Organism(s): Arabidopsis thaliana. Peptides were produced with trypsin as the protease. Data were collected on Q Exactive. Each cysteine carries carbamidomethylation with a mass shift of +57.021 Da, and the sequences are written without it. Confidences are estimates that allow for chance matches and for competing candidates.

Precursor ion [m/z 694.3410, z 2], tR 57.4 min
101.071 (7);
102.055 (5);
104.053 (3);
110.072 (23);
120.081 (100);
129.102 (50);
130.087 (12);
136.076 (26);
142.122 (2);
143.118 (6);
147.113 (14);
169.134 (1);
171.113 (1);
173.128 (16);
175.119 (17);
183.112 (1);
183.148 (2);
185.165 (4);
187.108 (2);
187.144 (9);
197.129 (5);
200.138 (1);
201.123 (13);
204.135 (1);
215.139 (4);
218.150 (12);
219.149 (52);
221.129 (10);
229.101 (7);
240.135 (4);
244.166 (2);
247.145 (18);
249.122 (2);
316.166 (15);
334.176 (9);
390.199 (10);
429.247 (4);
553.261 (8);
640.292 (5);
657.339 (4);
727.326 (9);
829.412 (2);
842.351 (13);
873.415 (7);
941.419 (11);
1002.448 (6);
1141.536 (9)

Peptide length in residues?
The peptide has 13 residues.

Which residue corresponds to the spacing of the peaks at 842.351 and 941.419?
The gap equals 99.068 and corresponds to valine (V), which has a residue mass of 99.068.

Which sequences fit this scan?
1. FVSLVDSSYGDAK | 99%

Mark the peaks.
120.081 F immonium
129.102 y1-18
130.087 y1-17
136.076 Y immonium
147.113 y1
187.108 VS internal
200.138 y2-18
201.123 y2-17
218.150 y2
219.149 a2
247.145 b2
316.166 b3-18
334.176 b3
390.199 y4
429.247 b4-18
553.261 y5
640.292 y6
727.326 y7
842.351 y8
941.419 y9
1141.536 y11

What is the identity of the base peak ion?
m/z 120.081, ion F immonium, the immonium ion of phenylalanine.

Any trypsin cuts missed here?
It has none.

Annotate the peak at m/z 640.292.
The peak at m/z 640.292 is y6: the last 6 residues (SYGDAK), charge 1+.

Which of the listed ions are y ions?
y1, y2, y4, y5, y6, y7, y8, y9 and y11.